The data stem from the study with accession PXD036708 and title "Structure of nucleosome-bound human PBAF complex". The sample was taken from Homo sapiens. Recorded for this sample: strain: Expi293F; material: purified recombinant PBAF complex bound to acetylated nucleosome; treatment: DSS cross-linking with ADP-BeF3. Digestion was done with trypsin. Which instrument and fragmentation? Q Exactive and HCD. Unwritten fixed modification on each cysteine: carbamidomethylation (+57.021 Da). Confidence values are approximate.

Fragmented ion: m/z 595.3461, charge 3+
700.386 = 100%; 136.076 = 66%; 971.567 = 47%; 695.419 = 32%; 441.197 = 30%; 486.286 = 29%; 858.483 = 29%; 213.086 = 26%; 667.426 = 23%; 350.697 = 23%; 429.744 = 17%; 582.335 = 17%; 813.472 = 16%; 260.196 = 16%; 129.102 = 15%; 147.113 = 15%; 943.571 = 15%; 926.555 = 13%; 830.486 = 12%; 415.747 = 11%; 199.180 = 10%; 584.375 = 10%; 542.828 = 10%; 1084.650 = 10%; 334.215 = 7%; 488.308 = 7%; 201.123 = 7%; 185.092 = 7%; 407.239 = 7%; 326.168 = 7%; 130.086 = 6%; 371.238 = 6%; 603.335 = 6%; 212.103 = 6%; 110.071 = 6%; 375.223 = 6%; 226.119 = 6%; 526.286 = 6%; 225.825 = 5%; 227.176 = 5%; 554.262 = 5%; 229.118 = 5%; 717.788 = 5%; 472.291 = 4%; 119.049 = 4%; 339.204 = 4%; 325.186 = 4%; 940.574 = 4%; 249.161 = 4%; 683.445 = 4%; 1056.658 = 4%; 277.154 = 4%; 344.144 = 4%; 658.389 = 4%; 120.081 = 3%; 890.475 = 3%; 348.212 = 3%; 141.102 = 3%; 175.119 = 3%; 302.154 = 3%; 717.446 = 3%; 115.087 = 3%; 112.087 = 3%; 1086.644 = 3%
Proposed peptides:
- LTRPNIYLIPDIDLK [0.99]
Molecular formula: C83H138N20O23
Precursor mass error: -4.4 ppm
Cleavages seen: 11 of 14
Neutral mass: 1783.016 Da
Peak identities:
700.386 = 100% = y6; 136.076 = 66% = imm Y; 971.567 = 47% = b8; 695.419 = 32% = b6; 441.197 = 30% = int. PDID; 486.286 = 29% = b8++; 858.483 = 29% = b7; 213.086 = 26% = int. PD; 667.426 = 23% = a6; 350.697 = 23% = y6++; 429.744 = 17% = b7++; 582.335 = 17% = b5; 813.472 = 16% = y7; 260.196 = 16% = y2; 129.102 = 15% = y1-H2O; 147.113 = 15% = y1; 943.571 = 15% = a8; 926.555 = 13% = y8; 830.486 = 12% = a7; 415.747 = 11% = ?; 199.180 = 10% = int. LI-CO; 584.375 = 10% = ?; 542.828 = 10% = b9++; 1084.650 = 10% = b9; 334.215 = 7% = ?; 488.308 = 7% = y4; 201.123 = 7% = int. DI-CO; 185.092 = 7% = int. PD-CO; 407.239 = 7% = y7++; 326.168 = 7% = int. IPD; 130.086 = 6% = y1-NH3; 371.238 = 6% = b3; 603.335 = 6% = y5; 212.103 = 6% = int. PN; 110.071 = 6% = ?; 375.223 = 6% = y3; 226.119 = 6% = ?; 526.286 = 6% = ?; 225.825 = 5% = ?; 227.176 = 5% = int. LI; 554.262 = 5% = ?; 229.118 = 5% = int. DI; 717.788 = 5% = ?; 472.291 = 4% = ?; 119.049 = 4% = ?; 339.204 = 4% = b6-H2O++; 325.186 = 4% = int. PNI; 940.574 = 4% = ?; 249.161 = 4% = int. IY-CO; 683.445 = 4% = ?; 1056.658 = 4% = a9; 277.154 = 4% = int. IY; 344.144 = 4% = int. DID; 658.389 = 4% = ?; 120.081 = 3% = ?; 890.475 = 3% = ?; 348.212 = 3% = b6++; 141.102 = 3% = ?; 175.119 = 3% = ?; 302.154 = 3% = ?; 717.446 = 3% = ?; 115.087 = 3% = ?; 112.087 = 3% = imm R-NH3; 1086.644 = 3% = ?